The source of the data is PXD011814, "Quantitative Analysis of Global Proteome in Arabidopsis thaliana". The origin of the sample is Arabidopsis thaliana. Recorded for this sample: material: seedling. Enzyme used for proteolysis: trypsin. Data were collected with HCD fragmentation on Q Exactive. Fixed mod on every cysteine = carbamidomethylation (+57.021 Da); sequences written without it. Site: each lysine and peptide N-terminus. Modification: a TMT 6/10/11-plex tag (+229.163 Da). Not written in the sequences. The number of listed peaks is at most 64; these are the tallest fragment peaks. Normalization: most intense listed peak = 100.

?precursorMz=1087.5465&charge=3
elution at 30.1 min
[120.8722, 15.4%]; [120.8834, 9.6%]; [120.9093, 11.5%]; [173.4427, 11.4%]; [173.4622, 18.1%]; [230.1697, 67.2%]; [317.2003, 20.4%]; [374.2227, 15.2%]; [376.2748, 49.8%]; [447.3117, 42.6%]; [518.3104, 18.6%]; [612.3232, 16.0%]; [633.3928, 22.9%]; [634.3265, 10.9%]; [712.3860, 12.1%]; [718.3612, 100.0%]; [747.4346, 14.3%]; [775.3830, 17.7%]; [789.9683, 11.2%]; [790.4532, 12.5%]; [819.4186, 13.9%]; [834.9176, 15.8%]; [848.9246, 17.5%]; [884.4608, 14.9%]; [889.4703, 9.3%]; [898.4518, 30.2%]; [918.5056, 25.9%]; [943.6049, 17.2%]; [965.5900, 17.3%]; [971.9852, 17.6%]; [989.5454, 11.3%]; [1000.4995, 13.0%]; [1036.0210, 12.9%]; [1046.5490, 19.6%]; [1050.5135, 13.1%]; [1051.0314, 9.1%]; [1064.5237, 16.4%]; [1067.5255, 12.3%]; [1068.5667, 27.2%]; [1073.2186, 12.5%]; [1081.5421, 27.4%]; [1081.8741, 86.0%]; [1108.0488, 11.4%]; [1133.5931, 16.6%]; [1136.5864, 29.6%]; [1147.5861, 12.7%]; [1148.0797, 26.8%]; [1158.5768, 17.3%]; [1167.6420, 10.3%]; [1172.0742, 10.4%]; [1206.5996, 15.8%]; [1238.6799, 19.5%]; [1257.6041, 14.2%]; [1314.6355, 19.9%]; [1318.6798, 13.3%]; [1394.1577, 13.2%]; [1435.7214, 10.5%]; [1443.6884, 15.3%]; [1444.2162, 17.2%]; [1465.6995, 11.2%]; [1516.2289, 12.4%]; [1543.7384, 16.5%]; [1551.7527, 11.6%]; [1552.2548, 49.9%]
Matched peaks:
  376.2748 y(1)
  447.3117 y(2)
  633.3928 y(3)
  747.4346 y(4)
  918.5056 y(6)
  989.5454 y(7)
  1046.5490 y(8)
  1133.5931 y(9)
  1318.6798 y(11)
  1444.2162 y(24)^2+
  317.2003 b(1)
  374.2227 b(2)
  819.4186 b(6)
  1067.5255 b(8)
  612.3232 b(9)^2+
  1435.7214 b(11)
  718.3612 b(11)^2+
  775.3830 b(12)^2+
  848.9246 b(13)^2+
  898.4518 b(14)^2+
  971.9852 b(15)^2+
  1000.4995 b(16)^2+
  1064.5237 b(17)^2+
  1108.0488 b(18)^2+
  1172.0742 b(20)^2+
  1257.6041 b(22)^2+
  1314.6355 b(23)^2+
  1050.5135 b(8)-17
  1206.5996 b(9)-17
  1081.5421 prec-18^3+
  1081.8741 prec-17^3+
  230.1697 whole tag
Peptide matches:
1. SGPYGQTFRPDNFVFGQSGAGNNWAK, 0.99
PTMs: only the fixed ones
Mass error: -0.9 ppm
Intensity explained: 61%
Order not fixed by the main ion series: P3-Q6, T7-F8, P10-D11, G21-N22